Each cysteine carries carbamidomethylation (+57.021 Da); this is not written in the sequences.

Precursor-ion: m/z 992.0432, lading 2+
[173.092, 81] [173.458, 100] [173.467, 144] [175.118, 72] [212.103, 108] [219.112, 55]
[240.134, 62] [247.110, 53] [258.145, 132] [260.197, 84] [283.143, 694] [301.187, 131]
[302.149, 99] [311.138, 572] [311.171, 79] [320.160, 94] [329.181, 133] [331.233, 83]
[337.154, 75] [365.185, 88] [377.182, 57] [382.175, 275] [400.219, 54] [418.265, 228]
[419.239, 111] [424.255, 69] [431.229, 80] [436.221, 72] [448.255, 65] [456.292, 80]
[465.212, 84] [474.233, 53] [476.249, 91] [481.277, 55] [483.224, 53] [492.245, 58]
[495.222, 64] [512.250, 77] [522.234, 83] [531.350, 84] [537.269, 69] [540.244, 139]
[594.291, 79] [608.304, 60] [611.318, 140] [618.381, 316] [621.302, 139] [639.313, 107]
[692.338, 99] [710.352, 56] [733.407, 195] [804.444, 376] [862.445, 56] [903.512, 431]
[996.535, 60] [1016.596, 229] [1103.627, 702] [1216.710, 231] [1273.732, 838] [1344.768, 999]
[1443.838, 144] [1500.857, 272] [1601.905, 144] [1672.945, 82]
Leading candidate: YFATGIAGLSVVADSLSAIK 80%; alternatively YFATGIGALSVVADSLSAIK 15%
Two adjacent residues could be the other way round.
Assignments, taking the likeliest candidate: internal AT (173.092), internal FA (219.112), internal GLS-H2O (240.134), internal GLS (258.145), y2 (260.197), a2 (283.143), internal FAT-H2O (302.149), b2 (311.138), internal FAT (320.160), internal AGLS (329.181), y3 (331.233), internal FATG (377.182), b3 (382.175), y4 (418.265), b4-H2O (465.212), b4 (483.224), a5 (512.250), b5-H2O (522.234), y5 (531.350), b5 (540.244), y6 (618.381), y7 (733.407), y8 (804.444), y9 (903.512), y15 (1443.838), y16 (1500.857), y17 (1601.905), y18 (1672.945)

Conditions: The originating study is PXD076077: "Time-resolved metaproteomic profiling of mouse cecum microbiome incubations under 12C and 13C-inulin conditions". Mouse cecal microbial communities were incubated anaerobically in diluted medium with inulin, either unlabeled or uniformly 13C-labeled, to trace substrate assimilation into proteins by proteomic stable isotope probing. Samples were taken over a 24-hour time course (0–24 h) with biological replicates and analysed by label-free metaproteomics. Digest: trypsin. MS2 spectra: HCD, acquired on Orbitrap Fusion.